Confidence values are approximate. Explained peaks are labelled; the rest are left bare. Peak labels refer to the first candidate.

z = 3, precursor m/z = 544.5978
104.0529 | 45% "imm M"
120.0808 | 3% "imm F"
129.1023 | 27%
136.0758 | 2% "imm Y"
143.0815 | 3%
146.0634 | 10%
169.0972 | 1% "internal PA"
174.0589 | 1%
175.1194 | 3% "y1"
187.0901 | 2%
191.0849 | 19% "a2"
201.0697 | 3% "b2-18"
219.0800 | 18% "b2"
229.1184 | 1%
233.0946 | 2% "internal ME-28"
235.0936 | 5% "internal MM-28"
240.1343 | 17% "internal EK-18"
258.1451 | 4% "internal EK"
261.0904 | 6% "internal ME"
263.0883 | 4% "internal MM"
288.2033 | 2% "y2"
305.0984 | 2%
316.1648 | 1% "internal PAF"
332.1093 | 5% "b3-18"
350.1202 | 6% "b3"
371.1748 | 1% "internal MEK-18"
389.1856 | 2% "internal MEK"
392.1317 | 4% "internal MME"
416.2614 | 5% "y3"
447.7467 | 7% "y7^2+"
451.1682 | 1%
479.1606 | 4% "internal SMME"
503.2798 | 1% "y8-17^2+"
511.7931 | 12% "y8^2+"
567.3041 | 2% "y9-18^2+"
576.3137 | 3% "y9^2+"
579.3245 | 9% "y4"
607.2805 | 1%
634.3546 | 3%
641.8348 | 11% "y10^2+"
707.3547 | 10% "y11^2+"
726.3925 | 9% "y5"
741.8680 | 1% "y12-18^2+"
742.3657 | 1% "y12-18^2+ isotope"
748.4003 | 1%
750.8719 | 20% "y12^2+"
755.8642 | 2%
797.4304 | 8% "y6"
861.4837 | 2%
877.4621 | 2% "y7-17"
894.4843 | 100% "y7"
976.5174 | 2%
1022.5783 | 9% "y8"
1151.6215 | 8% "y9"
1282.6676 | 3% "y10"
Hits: {"MSMMEKPAFYQLR": "99%"}
Modifications: none; Formula: C72H114N18O19S3; Monoisotopic mass: 1630.7670 Da; Mass error: +2.8 ppm; Intensity explained: 87%; Backbone bonds with an ion: 12 of 12; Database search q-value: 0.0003; Protein: Uncharacterized protein (Celly_3159, F0RE21); Residues: 221-233; Protein's organism: Cellulophaga lytica

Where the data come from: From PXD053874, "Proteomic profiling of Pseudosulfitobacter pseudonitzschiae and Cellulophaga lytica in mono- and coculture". The study covers Cellulophaga lytica and Pseudosulfitobacter pseudonitzschiae. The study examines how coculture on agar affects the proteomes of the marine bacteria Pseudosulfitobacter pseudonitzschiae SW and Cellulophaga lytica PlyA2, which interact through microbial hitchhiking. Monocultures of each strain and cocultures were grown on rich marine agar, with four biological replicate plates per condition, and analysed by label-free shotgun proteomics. Conditions of this sample: material: cells from agar colonies; medium: RMAR agar (1.2% agar). The digesting enzyme was trypsin. Spectra were acquired by HCD fragmentation; the instrument was Orbitrap Exploris 480.